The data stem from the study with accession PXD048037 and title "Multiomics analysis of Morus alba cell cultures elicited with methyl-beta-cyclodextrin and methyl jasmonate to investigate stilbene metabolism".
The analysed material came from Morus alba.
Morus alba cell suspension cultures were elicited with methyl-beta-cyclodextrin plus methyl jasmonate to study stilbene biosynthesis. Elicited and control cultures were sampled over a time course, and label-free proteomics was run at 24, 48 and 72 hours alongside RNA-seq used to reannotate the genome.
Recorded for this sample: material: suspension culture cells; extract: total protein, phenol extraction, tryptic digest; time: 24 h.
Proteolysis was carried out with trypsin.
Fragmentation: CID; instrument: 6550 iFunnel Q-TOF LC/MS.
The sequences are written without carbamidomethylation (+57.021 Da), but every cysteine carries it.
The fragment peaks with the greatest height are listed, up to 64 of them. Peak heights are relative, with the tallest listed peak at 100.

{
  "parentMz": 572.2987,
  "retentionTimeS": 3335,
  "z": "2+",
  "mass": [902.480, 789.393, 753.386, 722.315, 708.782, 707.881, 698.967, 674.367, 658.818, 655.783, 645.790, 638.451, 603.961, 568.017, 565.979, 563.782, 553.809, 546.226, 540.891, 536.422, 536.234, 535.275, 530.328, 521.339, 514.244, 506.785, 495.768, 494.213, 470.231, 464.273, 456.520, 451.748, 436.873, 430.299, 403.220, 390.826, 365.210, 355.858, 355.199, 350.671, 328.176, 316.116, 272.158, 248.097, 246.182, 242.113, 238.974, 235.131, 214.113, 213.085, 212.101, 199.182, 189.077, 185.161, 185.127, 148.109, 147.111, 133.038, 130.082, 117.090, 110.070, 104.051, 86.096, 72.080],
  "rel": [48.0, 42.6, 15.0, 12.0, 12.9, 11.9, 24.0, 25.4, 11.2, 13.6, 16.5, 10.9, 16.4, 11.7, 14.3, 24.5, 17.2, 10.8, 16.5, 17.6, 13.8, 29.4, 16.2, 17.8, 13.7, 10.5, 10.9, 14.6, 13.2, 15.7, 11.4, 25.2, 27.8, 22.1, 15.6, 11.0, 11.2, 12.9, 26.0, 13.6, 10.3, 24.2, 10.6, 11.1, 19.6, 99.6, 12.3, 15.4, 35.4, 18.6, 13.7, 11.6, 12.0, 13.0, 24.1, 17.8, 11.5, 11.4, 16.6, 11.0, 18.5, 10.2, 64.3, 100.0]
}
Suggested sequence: (fo)-GGVIDEDALVK
Probability: 85%
Other candidates: another sequence or form 15%
Elemental formula: C49H82N12O19
Theoretical neutral mass: 1142.5819 Da
Mass error: +0.8 ppm
Matched intensity: 42%
Protein match: D-3-phosphoglycerate dehydrogenase (L484_027470, W9RY65)
Residues: 109-119
Annotation:
| m/z | ion |
|---|---|
| 72.080 | imm V |
| 242.113 | b3 |
| 86.096 | imm L/I |
| 902.480 | y8 |
| 789.393 | y7 |
| 355.199 | b4 |
| 674.367 | y6 |
| 451.748 | y8^2 |
| 563.782 | precursor-17^2 |
| 185.127 | internal AL |
| 430.299 | y4 |
| 246.182 | y2 |
| 470.231 | b5 |
| 147.111 | y1 |